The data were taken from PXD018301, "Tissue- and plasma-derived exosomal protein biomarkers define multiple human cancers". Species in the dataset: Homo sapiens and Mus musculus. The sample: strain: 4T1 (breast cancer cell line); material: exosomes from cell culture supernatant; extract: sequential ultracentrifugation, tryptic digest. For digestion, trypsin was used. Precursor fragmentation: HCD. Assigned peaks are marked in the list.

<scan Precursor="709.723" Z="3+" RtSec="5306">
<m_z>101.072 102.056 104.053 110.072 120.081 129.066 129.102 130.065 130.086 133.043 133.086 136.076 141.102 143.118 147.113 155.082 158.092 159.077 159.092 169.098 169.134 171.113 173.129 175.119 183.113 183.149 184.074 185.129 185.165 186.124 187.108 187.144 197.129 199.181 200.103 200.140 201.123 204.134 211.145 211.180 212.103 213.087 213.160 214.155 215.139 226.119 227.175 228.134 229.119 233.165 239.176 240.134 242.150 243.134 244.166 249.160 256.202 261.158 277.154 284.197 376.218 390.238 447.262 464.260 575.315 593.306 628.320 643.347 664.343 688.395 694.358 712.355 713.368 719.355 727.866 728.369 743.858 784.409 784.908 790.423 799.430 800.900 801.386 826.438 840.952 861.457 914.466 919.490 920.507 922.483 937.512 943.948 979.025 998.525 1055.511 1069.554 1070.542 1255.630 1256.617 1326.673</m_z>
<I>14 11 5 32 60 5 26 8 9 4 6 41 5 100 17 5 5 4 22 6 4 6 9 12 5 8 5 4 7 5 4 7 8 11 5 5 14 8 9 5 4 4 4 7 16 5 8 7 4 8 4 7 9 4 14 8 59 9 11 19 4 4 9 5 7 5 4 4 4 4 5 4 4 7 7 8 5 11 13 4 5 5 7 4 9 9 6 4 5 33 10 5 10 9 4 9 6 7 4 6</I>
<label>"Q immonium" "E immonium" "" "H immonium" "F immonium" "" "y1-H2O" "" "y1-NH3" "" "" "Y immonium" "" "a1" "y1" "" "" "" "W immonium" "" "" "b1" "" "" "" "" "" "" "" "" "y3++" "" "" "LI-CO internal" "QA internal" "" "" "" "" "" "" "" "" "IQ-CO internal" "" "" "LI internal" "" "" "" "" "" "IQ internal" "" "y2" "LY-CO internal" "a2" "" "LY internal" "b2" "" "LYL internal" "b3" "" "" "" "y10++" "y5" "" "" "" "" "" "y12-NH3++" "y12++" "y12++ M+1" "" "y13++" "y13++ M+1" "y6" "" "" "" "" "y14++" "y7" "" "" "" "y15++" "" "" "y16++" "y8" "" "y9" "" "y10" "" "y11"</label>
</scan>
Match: (cam)-ILYLIQAWAHAFRNEPK
Match probability: 0.85
Could also be: none in contention
Modified residues: carbamidomethylation on the N-terminus
Formula: C101H151N27O24
Calculated mass: 2126.1425 Da
Explained intensity: 65%
Cleavages seen: 15 of 16
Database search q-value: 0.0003
Measured neutral mass: 2126.147 Da
Order taken from the database: R13-N14